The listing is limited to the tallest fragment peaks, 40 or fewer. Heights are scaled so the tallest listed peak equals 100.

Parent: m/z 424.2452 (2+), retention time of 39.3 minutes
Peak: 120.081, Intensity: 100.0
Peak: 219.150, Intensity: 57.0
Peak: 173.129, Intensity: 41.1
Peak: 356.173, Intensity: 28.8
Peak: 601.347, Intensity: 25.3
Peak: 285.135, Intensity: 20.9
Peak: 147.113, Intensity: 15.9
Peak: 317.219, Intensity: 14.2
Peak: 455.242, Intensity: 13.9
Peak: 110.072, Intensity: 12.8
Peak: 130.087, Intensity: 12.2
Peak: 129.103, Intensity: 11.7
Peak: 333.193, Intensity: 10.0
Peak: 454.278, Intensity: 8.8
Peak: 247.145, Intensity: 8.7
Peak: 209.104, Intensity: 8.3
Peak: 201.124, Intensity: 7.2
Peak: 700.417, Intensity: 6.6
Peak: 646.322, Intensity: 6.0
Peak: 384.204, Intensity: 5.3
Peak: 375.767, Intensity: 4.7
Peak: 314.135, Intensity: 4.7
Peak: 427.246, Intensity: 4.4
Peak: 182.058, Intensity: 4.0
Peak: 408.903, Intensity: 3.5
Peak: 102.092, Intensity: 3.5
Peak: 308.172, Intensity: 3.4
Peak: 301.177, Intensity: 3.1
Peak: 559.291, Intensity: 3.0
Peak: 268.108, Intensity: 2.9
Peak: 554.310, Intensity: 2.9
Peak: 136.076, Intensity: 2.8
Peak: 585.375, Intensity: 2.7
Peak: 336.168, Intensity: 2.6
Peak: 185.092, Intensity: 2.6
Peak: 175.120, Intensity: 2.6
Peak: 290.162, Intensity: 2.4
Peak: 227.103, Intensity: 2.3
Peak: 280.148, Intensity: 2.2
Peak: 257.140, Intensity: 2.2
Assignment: FVFHAVK
Assignment confidence: 0.99
Elemental formula: C43H62N10O8
Calculated monoisotopic mass: 846.4752 Da
Taxon: Homo sapiens
Neutral mass: 846.476 Da
Residues whose order the peaks leave open: A5-V6
Assignments:
* 110.072 = immonium H
* 120.081 = immonium F
* 129.103 = y1-H2O
* 130.087 = y1-NH3
* 147.113 = y1
* 209.104 = internal-HA
* 219.150 = a2
* 247.145 = b2
* 257.140 = internal-FH-CO
* 285.135 = internal-FH
* 301.177 = y5^2
* 308.172 = internal-HAV
* 317.219 = y3
* 356.173 = internal-FHA
* 384.204 = internal-VFH
* 454.278 = y4
* 455.242 = internal-VFHA
* 601.347 = y5
* 700.417 = y6

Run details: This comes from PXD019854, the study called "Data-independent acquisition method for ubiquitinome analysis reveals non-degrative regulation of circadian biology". Material from Homo sapiens was analysed. Peptides were generated by digestion with trypsin. Peptides were fragmented with HCD and the spectra were recorded on Q Exactive.